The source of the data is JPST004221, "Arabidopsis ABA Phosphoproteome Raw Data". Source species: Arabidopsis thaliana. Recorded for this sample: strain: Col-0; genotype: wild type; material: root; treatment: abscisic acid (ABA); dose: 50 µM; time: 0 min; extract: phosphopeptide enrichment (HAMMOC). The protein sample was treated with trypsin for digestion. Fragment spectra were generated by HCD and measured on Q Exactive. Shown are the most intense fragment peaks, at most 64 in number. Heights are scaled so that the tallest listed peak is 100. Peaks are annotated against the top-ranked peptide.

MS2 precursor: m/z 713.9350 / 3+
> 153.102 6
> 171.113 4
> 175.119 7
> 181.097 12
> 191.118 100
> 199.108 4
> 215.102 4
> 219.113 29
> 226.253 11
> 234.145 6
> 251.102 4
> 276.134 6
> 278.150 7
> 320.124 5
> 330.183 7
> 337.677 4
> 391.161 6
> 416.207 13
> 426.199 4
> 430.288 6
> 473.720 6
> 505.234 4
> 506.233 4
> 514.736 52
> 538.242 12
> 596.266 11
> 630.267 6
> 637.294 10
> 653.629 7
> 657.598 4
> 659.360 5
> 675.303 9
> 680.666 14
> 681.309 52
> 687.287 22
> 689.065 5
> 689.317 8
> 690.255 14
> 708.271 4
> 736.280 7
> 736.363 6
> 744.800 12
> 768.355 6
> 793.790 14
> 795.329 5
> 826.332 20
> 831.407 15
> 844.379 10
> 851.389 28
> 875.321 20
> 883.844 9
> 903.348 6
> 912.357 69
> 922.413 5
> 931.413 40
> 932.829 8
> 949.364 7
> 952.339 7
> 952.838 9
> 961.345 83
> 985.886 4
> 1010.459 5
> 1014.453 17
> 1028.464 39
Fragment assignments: 175.12 = y1; 191.12 = a2; 215.10 = internal-DV; 219.11 = b2; 276.13 = b3; 320.12 = internal-FGD; 330.18 = y5^2; 391.16 = b4; 416.21 = y7^2; 430.29 = y3; 473.72 = y8^2; 538.24 = y9^2; 630.27 = y11-98^2; 659.36 = y5; 687.29 = y12-98^2; 690.26 = y17^3; 736.28 = y12^2; 744.80 = y13-98^2; 793.79 = y13^2; 826.33 = y14-98^2; 831.41 = y7; 875.32 = y14^2; 883.84 = y15-98^2; 912.36 = y16-98^2; 932.83 = y15^2; 952.34 = y16-18^2; 952.84 = y16-17^2; 961.35 = y16^2; 985.89 = y17-98^2
Likeliest peptide: AFGDYDNS[+79.9663]DEDGDNDVRR [0.99]
Modifications: phosphorylation on S8
Molecular formula: C82H119N26O40P
Precursor mass error: +0.8 ppm
Cleavages seen: 12 of 17
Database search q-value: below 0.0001
Residues whose order the peaks leave open: N7-D9, G12-D13, N14-D15, V16-R17